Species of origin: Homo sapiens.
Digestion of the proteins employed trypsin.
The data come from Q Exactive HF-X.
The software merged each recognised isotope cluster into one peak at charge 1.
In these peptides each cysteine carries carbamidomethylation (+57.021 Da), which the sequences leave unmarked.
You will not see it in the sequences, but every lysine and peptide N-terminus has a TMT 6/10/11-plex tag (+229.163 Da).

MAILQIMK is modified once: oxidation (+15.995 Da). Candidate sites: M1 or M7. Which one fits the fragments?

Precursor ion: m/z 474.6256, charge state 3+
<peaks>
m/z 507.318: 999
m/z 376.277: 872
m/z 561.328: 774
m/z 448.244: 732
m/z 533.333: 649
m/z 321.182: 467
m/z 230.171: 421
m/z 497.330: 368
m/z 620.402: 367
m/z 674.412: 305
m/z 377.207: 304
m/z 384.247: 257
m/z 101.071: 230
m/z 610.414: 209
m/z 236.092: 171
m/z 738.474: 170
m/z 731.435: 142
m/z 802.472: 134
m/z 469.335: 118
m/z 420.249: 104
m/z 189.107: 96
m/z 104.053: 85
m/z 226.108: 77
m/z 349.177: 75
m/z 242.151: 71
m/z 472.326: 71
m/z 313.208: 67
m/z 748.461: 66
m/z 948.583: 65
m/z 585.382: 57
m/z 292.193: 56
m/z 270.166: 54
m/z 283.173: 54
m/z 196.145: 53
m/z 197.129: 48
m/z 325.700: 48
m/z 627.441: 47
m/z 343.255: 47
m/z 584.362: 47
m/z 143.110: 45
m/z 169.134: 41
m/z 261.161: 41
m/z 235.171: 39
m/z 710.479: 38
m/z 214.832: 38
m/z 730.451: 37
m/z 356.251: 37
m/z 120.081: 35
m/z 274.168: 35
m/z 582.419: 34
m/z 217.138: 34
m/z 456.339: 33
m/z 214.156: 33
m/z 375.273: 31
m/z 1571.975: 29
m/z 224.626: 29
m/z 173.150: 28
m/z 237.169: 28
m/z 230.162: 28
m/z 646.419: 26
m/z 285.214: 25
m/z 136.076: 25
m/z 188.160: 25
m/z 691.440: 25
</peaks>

The evidence from b2 at 448.244, y2 at 507.318 and b3 at 561.328 fits M1 and not M7. It sits on M1: M[Oxidation]AILQIMK.

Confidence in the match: 99%
Labelled peaks:
mz,ion
101.071,imm(Q)
104.053,imm(M)
214.156,internal LQ-CO
230.171,whole tag
242.151,internal LQ
376.277,y1
377.207,b1
384.247,b2-CH4SO
420.249,a2
448.244,b2
497.330,b3-CH4SO
507.318,y2
533.333,a3
561.328,b3
610.414,b4-CH4SO
620.402,y3
646.419,a4
674.412,b4
730.451,y4-H2O
731.435,y4-NH3
738.474,b5-CH4SO
748.461,y4
802.472,b5